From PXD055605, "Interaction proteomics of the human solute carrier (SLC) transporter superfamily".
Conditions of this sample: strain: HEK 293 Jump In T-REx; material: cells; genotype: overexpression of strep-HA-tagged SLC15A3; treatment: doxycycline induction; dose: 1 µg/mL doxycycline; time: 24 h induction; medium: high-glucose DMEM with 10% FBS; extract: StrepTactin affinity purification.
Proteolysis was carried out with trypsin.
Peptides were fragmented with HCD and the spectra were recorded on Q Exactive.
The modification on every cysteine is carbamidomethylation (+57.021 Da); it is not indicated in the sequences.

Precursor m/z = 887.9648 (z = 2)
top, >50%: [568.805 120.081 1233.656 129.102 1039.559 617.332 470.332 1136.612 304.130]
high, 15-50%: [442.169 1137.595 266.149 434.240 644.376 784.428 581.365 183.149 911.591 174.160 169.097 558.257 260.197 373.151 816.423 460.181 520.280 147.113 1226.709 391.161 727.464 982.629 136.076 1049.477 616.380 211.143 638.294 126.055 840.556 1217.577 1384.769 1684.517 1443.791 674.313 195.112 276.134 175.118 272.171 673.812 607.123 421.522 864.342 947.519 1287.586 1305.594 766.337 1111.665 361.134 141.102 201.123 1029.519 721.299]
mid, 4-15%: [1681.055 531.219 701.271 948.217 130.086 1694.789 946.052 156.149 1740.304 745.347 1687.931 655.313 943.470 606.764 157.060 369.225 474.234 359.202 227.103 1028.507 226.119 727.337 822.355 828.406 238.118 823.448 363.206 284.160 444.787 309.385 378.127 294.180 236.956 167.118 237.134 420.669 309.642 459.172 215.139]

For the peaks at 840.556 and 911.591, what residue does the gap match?
Between the peaks lies a gap of 71.035, matching alanine (A), for which the residue mass is 71.037.

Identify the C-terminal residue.
Lysine, written K.

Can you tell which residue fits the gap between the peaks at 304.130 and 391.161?
The observed gap, 87.031, agrees with the residue mass of serine (S), 87.032.

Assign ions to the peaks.
147.113 [y1 +K] | 260.197 [y2 +I] | 470.332 [y4 +PI] | 727.464 [y6 +KE] | 840.556 [y7 +L] | 911.591 [y8 +A] | 982.629 [y9 +A] | 1111.665 [y10 +E] | 1226.709 [y11 +D] | 1384.769 [y13 +SA] | 157.060 [b1 +(fo)-Q] | 304.130 [b2 +F] | 391.161 [b3 +S] | 864.342 [b8] | 1305.594 [b12] | 129.102 [y1-H2O] | 130.086 [y1-NH3] | 581.365 [y5-H2O] | 373.151 [b3-H2O] | 460.181 [b4-H2O] | 531.219 [b5-H2O] | 1287.586 [b12-H2O] | 276.134 [a2] | 361.134 [int. SSAD] | 120.081 [imm F]

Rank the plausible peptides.
* (fo)-QFSSADEAALKEPIIK (prob. 90%)